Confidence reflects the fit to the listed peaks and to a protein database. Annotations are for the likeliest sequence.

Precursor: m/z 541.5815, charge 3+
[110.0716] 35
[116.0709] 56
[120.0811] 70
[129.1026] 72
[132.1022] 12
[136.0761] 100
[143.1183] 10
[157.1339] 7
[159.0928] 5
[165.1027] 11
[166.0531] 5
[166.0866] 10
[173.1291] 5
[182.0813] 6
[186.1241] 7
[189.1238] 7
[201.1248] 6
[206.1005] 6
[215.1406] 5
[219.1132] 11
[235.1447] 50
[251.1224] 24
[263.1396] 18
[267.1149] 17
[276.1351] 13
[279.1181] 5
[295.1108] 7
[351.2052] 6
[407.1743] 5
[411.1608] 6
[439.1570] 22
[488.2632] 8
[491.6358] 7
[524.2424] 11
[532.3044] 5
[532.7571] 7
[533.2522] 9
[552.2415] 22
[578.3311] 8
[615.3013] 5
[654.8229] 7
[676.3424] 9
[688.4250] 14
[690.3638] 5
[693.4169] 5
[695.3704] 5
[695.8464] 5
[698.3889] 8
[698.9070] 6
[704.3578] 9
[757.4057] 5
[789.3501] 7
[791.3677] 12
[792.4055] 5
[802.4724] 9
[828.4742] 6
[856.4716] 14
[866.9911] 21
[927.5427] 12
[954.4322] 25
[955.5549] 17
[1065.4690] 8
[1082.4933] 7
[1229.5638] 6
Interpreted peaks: 166.0866 y1 +F | 351.2052 y3 +GK | 488.2632 y4 +H | 676.3424 y6 +ST | 791.3677 y7 +D | 954.4322 y8 +Y | 1082.4933 y9 +Q | 1229.5638 y10 +F | 263.1396 b2 +VY | 1065.4690 y9-NH3 | 235.1447 a2 | 407.1743 internal MFQ | 110.0716 Imm-H | 120.0811 Imm-F | 136.0761 Imm-Y
Rank 1: VYMFQYDSTHGKF
Confidence in the match: secure
Competing matches: -
Modified residues: none
Elemental formula: C76H103N17O21S
Explained intensity: 40%
Organism: Homo sapiens
Precursor neutral mass: 1621.723 Da

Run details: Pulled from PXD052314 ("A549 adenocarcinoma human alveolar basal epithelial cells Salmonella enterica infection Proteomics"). The study's record names Escherichia coli and Homo sapiens. The study asks whether proteasome-derived peptides act as antimicrobial defense peptides and how proteasome composition changes during bacterial infection. A549 lung epithelial cells were infected with Salmonella enterica for 1 or 4 hours in triplicate and analysed by whole-cell shotgun proteomics, peptidomics of proteasome-derived peptides (MAPP) and proteasome pull-down proteomics. Conditions of this sample: strain: A549; material: cells. The samples were not digested with a protease. Acquired on Orbitrap Exploris 480 with HCD.